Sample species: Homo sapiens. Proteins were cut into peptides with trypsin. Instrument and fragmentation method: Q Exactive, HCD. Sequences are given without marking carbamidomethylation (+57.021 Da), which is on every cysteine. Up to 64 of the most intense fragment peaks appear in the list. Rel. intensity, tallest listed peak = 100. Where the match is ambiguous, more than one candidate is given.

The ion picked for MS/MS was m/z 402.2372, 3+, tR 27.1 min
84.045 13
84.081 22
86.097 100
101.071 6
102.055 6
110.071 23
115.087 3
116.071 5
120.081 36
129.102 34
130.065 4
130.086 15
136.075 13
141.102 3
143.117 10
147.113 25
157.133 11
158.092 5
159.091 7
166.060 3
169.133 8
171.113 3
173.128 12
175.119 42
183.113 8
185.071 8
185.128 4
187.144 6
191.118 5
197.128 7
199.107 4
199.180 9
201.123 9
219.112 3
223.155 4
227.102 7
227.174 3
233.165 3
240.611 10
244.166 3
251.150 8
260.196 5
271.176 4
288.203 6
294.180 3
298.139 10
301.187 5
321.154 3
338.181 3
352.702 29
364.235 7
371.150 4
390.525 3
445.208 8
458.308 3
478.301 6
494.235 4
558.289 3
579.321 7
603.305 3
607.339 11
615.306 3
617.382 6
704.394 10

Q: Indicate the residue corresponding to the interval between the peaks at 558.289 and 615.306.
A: Spacing 57.017 -> glycine (G), residue mass 57.021.

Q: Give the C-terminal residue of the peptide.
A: The residue is lysine (K).

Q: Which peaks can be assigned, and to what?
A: 147.113 -> y1+ +K, 244.166 -> y2+ +P, 301.187 -> y3+ +G, 558.289 -> y5+ +QE, 615.306 -> y6+ +G, 227.174 -> b2+ +IL, 364.235 -> b3+ +H, 129.102 -> y1-H2O+, 130.086 -> y1-NH3+, 199.180 -> a2+, 84.045 -> Imm-E-H2O, 84.081 -> Imm-K-NH3, 86.097 -> Imm-L/I, 101.071 -> Imm-Q, 102.055 -> Imm-E, 110.071 -> Imm-H

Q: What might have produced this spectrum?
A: ILHLLGQEGPK
Confidence: 0.90

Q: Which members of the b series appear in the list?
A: b2 and b3.

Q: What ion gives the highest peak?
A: m/z 86.097 = Imm-L/I; the immonium ion of leucine or isoleucine.

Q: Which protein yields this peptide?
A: Coatomer subunit gamma-1 (COPG1, Q9Y678), residues 455 to 465.